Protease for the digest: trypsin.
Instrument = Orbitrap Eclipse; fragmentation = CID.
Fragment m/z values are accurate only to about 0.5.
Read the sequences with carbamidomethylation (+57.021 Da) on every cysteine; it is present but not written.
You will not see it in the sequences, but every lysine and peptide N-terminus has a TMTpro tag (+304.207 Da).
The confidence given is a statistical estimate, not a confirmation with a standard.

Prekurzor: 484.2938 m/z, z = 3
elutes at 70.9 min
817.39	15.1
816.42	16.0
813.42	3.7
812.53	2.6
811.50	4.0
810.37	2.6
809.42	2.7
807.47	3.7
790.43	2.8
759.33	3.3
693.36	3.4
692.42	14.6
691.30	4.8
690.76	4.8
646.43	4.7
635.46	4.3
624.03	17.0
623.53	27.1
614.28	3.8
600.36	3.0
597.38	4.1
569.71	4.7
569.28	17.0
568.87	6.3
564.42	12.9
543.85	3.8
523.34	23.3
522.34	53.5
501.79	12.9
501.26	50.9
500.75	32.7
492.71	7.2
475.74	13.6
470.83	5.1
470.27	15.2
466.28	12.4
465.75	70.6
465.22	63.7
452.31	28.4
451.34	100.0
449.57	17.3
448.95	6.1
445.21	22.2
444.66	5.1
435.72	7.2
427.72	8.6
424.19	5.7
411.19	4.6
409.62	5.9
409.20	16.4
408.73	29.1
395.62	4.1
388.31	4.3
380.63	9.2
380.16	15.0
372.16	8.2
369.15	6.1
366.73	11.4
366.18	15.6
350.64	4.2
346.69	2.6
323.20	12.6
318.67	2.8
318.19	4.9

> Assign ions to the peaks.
{"380.16": "b4++", "408.73": "b5++", "451.34": "y1+", "452.31": "y1+ M+1", "465.75": "b6++", "501.26": "b7++", "522.34": "y2+", "523.34": "y2+ M+1", "635.46": "y3+", "692.42": "y4+", "693.36": "y4+ M+1", "759.33": "b4+", "816.42": "b5+"}

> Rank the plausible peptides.
GNPWGLAK
ID confidence: high

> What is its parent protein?
(Fe-S)-binding protein (J4032_01260, A0ABY3WF97), residues 442 to 449 (other genes whose proteins hold it: 1).

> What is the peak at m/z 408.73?
m/z 408.73 is identified as b5++, representing the first 5 residues (GNPWG), charge 2+.